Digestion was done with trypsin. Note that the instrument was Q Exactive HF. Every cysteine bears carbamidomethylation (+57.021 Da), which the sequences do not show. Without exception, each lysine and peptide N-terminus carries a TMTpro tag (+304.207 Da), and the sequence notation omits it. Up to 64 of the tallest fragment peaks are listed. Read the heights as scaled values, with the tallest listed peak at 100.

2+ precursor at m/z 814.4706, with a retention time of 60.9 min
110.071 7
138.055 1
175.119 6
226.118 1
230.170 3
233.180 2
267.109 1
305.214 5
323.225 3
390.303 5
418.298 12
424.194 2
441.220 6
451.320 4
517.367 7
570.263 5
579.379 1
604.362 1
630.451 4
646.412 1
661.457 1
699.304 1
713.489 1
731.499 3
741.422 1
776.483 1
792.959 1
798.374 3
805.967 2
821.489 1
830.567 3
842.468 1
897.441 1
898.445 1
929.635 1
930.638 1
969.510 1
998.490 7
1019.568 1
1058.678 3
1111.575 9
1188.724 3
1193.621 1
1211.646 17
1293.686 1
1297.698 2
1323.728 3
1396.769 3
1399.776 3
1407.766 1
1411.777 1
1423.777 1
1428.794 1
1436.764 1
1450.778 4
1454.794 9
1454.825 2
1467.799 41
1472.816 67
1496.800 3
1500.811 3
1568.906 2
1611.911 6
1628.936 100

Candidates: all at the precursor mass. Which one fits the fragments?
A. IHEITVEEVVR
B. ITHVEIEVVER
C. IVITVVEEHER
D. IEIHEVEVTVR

The peptide is IVITVVEEHER (C). Count of matched b and y ions: 2 for A, 2 for B, 15 for C and 2 for D.

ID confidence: almost certain
Peak labels: 418.298 b1 | 1111.575 y9 | 517.367 b2 | 998.490 y8 | 110.071 H immonium | 175.119 y1 | 441.220 y3 | 570.263 y4 | 390.303 a1 | 305.214 cleaved tag | 630.451 b3 | 731.499 b4 | 1058.678 b7 | 830.567 b5 | 798.374 y6 | 424.194 y3-NH3 | 1193.621 y10-NH3 | 898.445 y7 isotope | 930.638 b6 isotope | 699.304 y5 | 897.441 y7 | 713.489 b4-H2O | 929.635 b6